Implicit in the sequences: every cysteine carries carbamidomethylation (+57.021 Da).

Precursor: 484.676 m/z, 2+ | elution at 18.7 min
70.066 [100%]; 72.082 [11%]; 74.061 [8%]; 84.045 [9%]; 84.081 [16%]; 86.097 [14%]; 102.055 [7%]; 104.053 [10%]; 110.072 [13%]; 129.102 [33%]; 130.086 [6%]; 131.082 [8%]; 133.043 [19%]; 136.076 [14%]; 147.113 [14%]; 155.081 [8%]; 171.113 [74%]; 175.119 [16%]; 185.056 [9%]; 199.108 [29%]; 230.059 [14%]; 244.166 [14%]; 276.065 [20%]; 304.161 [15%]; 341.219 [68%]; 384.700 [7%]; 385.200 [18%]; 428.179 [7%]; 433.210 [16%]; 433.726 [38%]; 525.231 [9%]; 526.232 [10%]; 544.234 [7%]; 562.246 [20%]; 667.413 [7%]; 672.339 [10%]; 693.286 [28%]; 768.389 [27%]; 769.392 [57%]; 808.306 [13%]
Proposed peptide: CDMEEER, near certain, 99%
Modified residues: only the fixed ones | Molecular formula: C35H57N11O17S2 | Monoisotopic mass: 967.3375 Da | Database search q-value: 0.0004 | From protein: Ras-related protein Rab-3B (Rab3b, Q9CZT8) | Protein positions: 137-143 | Observed mass: 967.337 Da | Order not shown by the fragments: none
Peak labels: [(84.045, "Imm-E-18"), (102.055, "Imm-E"), (104.053, "Imm-M"), (133.043, "a1"), (175.119, "y1"), (276.065, "b2"), (304.161, "y2"), (433.210, "y3"), (544.234, "y4-18"), (562.246, "y4"), (693.286, "y5"), (808.306, "y6")]

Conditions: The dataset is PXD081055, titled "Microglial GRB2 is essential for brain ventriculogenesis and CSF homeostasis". Derived from Mus musculus. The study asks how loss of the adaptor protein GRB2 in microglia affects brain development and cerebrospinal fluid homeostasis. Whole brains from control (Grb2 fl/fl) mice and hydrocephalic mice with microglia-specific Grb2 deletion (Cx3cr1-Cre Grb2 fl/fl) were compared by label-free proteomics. Recorded for this sample: material: whole brain; genotype: wild type (Grb2 fl/fl control). Enzyme used for proteolysis: trypsin. Data were collected with HCD fragmentation on Q Exactive Plus.